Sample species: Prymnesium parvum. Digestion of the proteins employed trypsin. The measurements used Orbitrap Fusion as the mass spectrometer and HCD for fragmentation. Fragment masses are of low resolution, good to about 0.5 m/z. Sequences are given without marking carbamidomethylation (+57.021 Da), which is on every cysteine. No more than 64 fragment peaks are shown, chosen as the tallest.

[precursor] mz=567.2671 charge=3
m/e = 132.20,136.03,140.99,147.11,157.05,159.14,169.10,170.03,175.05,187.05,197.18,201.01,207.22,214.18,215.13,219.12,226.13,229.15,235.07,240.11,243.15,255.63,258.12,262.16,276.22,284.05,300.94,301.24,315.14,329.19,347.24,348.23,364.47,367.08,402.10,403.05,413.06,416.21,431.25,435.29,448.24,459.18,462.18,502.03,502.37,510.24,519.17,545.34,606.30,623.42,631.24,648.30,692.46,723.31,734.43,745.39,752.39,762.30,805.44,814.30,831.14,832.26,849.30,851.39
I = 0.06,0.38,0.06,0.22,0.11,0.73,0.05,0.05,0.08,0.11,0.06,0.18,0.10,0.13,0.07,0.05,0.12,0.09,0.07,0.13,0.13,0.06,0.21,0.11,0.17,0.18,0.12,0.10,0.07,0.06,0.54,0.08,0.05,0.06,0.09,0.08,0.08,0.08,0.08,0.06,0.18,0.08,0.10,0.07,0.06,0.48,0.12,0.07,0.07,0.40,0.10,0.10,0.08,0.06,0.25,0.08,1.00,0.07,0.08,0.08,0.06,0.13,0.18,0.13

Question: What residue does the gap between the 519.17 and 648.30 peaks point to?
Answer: The residue matching the gap of 129.13 is glutamate (E), residue mass 129.04.

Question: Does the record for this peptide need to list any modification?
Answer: No, there is none to report.

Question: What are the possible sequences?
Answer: WNFAENSVELYAEK, probability 99%

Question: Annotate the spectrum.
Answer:
136.03  immonium Y
147.11  y(1)
159.14  immonium W
255.63  y(4)++
258.12  y(2)-H2O
276.22  y(2)
284.05  b(2)-NH3
300.94  b(2)
329.19  y(3)-H2O
347.24  y(3)
416.21  b(7)-H2O++
431.25  b(3)-NH3
448.24  b(3)
510.24  y(4)
519.17  b(4)
606.30  y(5)-NH3
623.42  y(5)
631.24  b(5)-NH3
648.30  b(5)
734.43  y(6)-H2O or a(6)
745.39  b(6)-NH3
752.39  y(6)
762.30  b(6)
849.30  b(7)
851.39  y(7)

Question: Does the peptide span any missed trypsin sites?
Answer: The peptide contains none.

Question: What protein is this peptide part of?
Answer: 40S ribosomal protein S3 (AB1Y20_010291, A0AB34K8H5), residues 77 to 90.

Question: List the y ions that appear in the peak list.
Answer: y1, y2, y3, y4, y5, y6 and y7.

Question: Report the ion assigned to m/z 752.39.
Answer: mz=752.39; ion=y(6); description=the last 6 residues (ELYAEK), charge 1+